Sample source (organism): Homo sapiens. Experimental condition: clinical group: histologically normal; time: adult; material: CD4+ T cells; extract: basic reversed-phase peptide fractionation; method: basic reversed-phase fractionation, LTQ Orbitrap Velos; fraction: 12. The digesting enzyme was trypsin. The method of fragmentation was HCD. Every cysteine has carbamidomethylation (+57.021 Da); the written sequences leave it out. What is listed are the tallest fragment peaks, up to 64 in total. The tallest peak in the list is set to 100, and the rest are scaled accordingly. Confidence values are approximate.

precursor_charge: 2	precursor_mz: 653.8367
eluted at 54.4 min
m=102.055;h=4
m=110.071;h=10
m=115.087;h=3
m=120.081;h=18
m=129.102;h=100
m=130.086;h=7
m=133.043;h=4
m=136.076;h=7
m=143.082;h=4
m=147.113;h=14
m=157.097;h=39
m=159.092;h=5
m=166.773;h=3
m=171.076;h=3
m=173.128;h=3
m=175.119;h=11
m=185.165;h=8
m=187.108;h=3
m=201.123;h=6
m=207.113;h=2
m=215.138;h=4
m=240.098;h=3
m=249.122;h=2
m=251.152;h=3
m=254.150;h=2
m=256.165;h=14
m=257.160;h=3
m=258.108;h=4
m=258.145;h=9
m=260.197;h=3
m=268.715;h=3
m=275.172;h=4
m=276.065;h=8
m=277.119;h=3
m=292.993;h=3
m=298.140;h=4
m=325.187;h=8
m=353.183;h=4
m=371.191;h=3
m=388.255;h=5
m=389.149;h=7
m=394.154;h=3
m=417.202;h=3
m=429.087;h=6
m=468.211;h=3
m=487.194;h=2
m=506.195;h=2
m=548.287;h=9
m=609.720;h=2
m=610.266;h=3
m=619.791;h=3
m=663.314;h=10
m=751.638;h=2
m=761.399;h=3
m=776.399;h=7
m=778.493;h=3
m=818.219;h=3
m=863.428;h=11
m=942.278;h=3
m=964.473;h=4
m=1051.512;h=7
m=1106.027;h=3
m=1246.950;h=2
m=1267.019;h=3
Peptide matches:
1) [Carbamyl]-IVSTSLDCLQK - high, 99%
Formula: C54H95N15O20S
Mass error: -0.8 ppm
Explained intensity: 63%
Backbone bonds with an ion: 10 of 10
Protein: Brefeldin A-inhibited guanine nucleotide-exchange protein 1 (ARFGEF1, Q9Y6D6)
Protein positions: 95-105
Protein's organism: Homo sapiens
Residues the ladder does not order: none
Peak identities: [(129.102, "a1+"), (130.086, "y1-NH3+"), (133.043, "C(cam) immonium"), (147.113, "y1+"), (157.097, "b1+"), (173.128, "int SL-CO"), (187.108, "int VS"), (201.123, "int SL"), (256.165, "b2+"), (257.160, "y2-H2O+"), (258.145, "y2-NH3+"), (275.172, "y2+"), (276.065, "int DC"), (325.187, "b3-H2O+"), (388.255, "y3+"), (389.149, "int LDC"), (548.287, "y4+"), (663.314, "y5+"), (776.399, "y6+"), (863.428, "y7+"), (964.473, "y8+"), (1051.512, "y9+")]